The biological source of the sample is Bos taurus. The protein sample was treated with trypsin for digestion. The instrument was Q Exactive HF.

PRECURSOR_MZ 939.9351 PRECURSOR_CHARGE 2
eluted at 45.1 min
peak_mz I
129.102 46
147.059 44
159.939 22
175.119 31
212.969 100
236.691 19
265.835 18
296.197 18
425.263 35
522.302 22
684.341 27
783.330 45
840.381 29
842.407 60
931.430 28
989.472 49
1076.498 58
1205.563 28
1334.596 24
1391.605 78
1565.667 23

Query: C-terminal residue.
Arginine, written R.

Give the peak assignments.
  1391.605 y13
  842.407 y8
  1076.498 y10
  989.472 y9
  783.330 y14^2
  425.263 y3
  175.119 y1
  931.430 p-17^2
  1205.563 y11
  684.341 y6
  1334.596 y12
  1565.667 y14
  296.197 b3-18

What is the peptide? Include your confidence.
LSLC(+71.04)GEESFGTGSDHIR
P(correct): 0.99

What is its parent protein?
Phosphoglucomutase-1 (PGM1, Q08DP0), residues 371 to 387.

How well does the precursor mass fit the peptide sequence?
The theoretical m/z is 939.9362, which gives an error of -1.1 ppm.

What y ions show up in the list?
y1, y3, y6, y8, y9, y10, y11, y12, y13 and y14.